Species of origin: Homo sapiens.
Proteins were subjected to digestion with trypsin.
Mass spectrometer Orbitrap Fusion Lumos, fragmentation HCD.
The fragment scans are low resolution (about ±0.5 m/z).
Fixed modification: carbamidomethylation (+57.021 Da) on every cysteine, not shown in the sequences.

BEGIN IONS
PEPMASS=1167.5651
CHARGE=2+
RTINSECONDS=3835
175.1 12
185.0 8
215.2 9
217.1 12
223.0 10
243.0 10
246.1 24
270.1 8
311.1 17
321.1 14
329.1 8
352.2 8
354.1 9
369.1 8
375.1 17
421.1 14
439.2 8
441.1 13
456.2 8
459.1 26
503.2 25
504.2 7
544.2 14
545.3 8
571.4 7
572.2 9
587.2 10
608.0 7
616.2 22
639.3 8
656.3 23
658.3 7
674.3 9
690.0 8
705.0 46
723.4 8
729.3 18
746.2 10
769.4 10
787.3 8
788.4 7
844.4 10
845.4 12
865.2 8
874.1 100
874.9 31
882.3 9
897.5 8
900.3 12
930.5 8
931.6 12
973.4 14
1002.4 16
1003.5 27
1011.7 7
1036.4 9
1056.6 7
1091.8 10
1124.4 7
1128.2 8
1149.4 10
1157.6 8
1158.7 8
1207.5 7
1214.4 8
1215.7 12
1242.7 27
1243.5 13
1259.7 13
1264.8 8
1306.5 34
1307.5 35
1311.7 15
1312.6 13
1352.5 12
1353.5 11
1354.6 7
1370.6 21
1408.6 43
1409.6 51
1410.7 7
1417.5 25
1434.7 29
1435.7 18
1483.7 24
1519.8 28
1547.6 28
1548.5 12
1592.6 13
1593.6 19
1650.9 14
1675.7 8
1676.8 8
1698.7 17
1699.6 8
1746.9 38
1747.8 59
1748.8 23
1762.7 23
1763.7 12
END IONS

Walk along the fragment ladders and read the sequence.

At charge 2+, a precursor m/z of 1167.5651 gives a neutral mass of 2333.116 Da.

y ladder as read from the C-terminus, with water plus a proton (19.018) as the base:
y1 175.1: +156.1 = R
y2 246.1: +71.0 = A
y3 375.1: +129.0 = E
y4 503.2: +128.1 = K/Q
y5 616.2: +113.0 = L/I
y6 729.3: +113.1 = L/I
y7 844.4: +115.1 = D
y8 973.4: +129.0 = E
y(n) 1306.5: +333.1 = a gap consistent with F + W, or M(+15.99) + W
y(n) 1434.7: +128.2 = K/Q
y(n) 1547.6: +112.9 = L/I
y(n) 1675.7: +128.1 = K/Q
y(n) 1762.7: +87.0 = S
MH+ minus the last y ion: 571.4 = a stretch of undetermined residues

The b-ion series, read from the N-terminus, with a start of 1.007 (one proton):
b2 243.0: +242.0 = a gap consistent with E + L/I, or K/Q + N
b4 459.1: +216.1 = a gap consistent with D + T, or E + S
b5 572.2: +113.1 = L/I
b7 787.3: +215.1 = a gap consistent with K/Q + S, or N + T
b8 900.3: +113.0 = L/I
b(n) 1214.4: +314.1 = a gap consistent with K/Q + W

The complement of y 1306.5 lies 185.8 from b 1214.4: a gap consistent with W, or A + D, or E + G, or S + V
The complement of y 973.4 lies 147.3 from b 1214.4: maybe F, or M(+15.99)

Together the steps give <gap 242.0><gap 216.1>LS(K/Q)L(K/Q)<gap 185.8><gap 147.3>EDLL(K/Q)EAR, with each open stretch written as its mass. L stands for leucine or isoleucine, which have the same mass.

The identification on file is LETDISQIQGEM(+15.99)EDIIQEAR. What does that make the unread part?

242.0: LE, 242.127 by calculation
216.1: TD, 216.075 by calculation
185.8: GE, 186.064 by calculation
147.3: M(+15.99), 147.035 by calculation
Total: 2333.106 Da calculated, 2333.116 Da from the precursor.

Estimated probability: 99%
Interpreted peaks:
y1	175.1
y2	246.1
y3	375.1
y4	503.2
y5	616.2
y6	729.3
y7	844.4
y8	973.4
y11	1306.5
y12	1434.7
y13	1547.6
y14	1675.7
y15	1762.7
b2	243.0
b4	459.1
b5	572.2
b7	787.3
b8	900.3
b11	1214.4
b4-H2O	441.1
a2	215.2
a5	544.2
b8-H2O or y15^2	882.3
y4 13C	504.2
y12 13C	1435.7
y13 13C	1548.5
y14 13C	1676.8
y15 13C	1763.7